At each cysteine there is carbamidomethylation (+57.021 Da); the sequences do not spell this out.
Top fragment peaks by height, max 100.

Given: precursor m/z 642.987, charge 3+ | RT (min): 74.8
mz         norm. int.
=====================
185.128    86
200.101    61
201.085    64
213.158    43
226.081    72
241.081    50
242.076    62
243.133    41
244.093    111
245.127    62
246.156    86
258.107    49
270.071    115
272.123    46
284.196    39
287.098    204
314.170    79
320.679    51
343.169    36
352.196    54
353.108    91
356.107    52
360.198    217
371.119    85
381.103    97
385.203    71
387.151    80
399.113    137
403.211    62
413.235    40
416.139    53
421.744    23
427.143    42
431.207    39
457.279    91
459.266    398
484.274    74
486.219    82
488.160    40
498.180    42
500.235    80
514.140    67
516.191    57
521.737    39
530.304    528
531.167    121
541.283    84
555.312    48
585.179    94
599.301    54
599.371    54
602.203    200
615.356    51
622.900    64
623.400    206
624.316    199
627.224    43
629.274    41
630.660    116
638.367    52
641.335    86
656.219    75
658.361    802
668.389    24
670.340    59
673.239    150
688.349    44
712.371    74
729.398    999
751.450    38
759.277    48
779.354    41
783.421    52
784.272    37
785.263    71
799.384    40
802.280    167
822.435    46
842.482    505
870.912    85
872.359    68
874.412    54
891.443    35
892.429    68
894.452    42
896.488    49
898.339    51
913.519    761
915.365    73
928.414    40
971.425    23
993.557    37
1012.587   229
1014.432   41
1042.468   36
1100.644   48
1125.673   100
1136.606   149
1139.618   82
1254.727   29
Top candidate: [Carbamyl]-NEEDAAELVALAQAVNAR (99%)
Molecular formula: C79H131N25O31
Explained intensity: 66%
Backbone bonds with an ion: 15 of 17
Source protein: Ubiquitin-like modifier-activating enzyme 1 (UBA1, P22314)
Location: 351-368
Protein's organism: Homo sapiens
Assignments: y2 (246.156), y3 (360.198), y4 (459.266), y5 (530.304), y6 (658.361), y7 (729.398), y8 (842.482), y8 2+ (421.744), y9 (913.519), y10 (1012.587), y11 (1125.673), b2 (287.098), b3 (416.139), b4 (531.167), b5 (602.203), b6 (673.239), b7 (802.280), b8 (915.365), b9 (1014.432), y3-NH3 (343.169), y6-NH3 (641.335), y7-NH3 (712.371), y8-NH3 2+ (413.235), y9-NH3 (896.488), b2-NH3 (270.071), b3-NH3 (399.113), b4-NH3 (514.140), b5-NH3 (585.179), b6-NH3 (656.219), b7-H2O (784.272), b7-NH3 (785.263), b8-NH3 (898.339), AL internal (185.128), AQ internal (200.101), AE internal (201.085), LV internal (213.158), EL internal (243.133), DAA internal (258.107), AAE internal (272.123), LVA internal (284.196), AEL internal (314.170), EDAA internal (387.151)

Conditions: Sample: Homo sapiens. Recorded for this sample: strain: BT-474; material: cultured breast cancer cells; extract: full proteome, hydrophilic strong anion exchange fractionation; fraction: 15. Proteins were proteolysed with trypsin. For these spectra the fragmentation method was HCD.